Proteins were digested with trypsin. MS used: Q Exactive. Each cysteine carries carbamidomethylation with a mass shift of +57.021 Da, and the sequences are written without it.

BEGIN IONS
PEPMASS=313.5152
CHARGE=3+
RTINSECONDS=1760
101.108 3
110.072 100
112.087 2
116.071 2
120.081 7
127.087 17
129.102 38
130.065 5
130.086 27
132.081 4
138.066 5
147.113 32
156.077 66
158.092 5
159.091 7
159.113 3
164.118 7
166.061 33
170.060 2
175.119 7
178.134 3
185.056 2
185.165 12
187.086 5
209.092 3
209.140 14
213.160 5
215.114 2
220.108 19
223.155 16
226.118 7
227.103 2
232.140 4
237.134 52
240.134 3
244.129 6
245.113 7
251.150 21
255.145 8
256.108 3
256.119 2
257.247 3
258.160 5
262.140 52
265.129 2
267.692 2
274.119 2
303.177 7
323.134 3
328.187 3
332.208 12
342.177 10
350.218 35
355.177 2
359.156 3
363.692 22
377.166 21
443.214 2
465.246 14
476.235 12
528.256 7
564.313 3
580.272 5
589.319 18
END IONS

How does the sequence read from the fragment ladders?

For the precursor at m/z 313.5152 in charge state 3+, the neutral mass is 937.524 Da.

Reading from the C-terminal end, the y series starts at water plus a proton (19.018):
y1 147.113: +128.095 = K
y2 262.140: +115.027 = D
y3 377.166: +115.026 = D
y4 476.235: +99.069 = V
y5 589.319: +113.084 = L/I
Step from the final y ion to the whole peptide (MH+): 349.21 = an unassigned stretch

b ladder as read from the N-terminus, with a proton (1.007) as the base:
b2 213.160: +212.153 = a gap (could be L/I + V, in either order)
b3 350.218: +137.058 = H

So far the sequence reads <212.153>HLVDDK, with masses in place of the unread parts. I and L are not distinguished.

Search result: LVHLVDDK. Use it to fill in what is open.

LV accounts for the 212.153 gap (calc. 212.152).
The whole peptide comes to 937.523 Da, against 937.524 measured.

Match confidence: secure, 99%
Labelled peaks:
101.11 immonium K
110.07 immonium H
129.10 y1-H2O
130.09 y1-NH3
147.11 y1
185.17 a2
209.14 int VH-CO
213.16 b2
223.16 int HL-CO
237.13 int VH
244.13 y2-H2O
245.11 y2-NH3
251.15 int HL
262.14 y2
328.19 int LVD
332.21 b3-H2O
350.22 b3
355.18 y6-NH3²⁺
359.16 y3-H2O
363.69 y6²⁺
377.17 y3
443.21 int LVDD
465.25 int HLVD
476.24 y4
589.32 y5